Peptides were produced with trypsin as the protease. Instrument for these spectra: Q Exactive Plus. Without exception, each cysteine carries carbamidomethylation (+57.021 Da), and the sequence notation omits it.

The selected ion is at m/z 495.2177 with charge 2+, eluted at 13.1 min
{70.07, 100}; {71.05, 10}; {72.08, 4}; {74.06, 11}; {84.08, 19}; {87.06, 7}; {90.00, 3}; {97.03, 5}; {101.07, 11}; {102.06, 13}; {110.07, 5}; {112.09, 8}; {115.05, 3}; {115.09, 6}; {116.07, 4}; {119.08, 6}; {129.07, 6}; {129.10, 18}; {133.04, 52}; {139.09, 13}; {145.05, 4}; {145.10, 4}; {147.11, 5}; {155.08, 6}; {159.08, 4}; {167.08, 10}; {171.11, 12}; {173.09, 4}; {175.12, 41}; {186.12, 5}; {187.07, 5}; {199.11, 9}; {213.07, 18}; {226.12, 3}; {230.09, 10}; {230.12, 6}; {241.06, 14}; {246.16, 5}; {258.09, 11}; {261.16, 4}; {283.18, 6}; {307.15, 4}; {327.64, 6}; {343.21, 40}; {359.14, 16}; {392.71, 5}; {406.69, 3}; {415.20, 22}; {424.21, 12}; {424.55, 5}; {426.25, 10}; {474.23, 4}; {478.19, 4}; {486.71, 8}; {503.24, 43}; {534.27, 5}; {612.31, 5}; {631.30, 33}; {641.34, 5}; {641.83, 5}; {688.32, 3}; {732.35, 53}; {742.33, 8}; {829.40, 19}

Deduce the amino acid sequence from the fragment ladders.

Converting the precursor at m/z 495.2177 (2+) to neutral mass gives 988.421 Da.

y ladder, read from the C-terminal end, beginning with water plus a proton (19.018):
y1 175.12: +156.10 = R
y2 246.16: +71.04 = A
y3 343.21: +97.05 = P
y4 503.24: +160.03 = C(+57.02)
y5 631.30: +128.06 = Q
y6 732.35: +101.05 = T
y7 829.40: +97.05 = P
Remaining mass between the last y ion and MH+: 160.03 = C(+57.02)

Here is the b series, read from the N-terminus and starting from a proton (1.007):
b2 258.09: +257.08 = maybe C(+57.02) + P, or E + Q; order not shown
b3 359.14: +101.05 = T

Result: CPTQCPAR, 988.422 Da (calculated).

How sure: confident
Identified fragments: y1 175.12 | y2 246.16 | y3 343.21 | y4 503.24 | y5 631.30 | y6 732.35 | y7 829.40 | y7++ 415.20 | b2 258.09 | b3 359.14 | y7-NH3++ 406.69 | a1 133.04 | a2 230.09 | int PT-CO 171.11 | int PT 199.11 | int TQ 230.12 | P immonium 70.07 | T immonium 74.06 | Q immonium 101.07 | R-NH3 immonium 112.09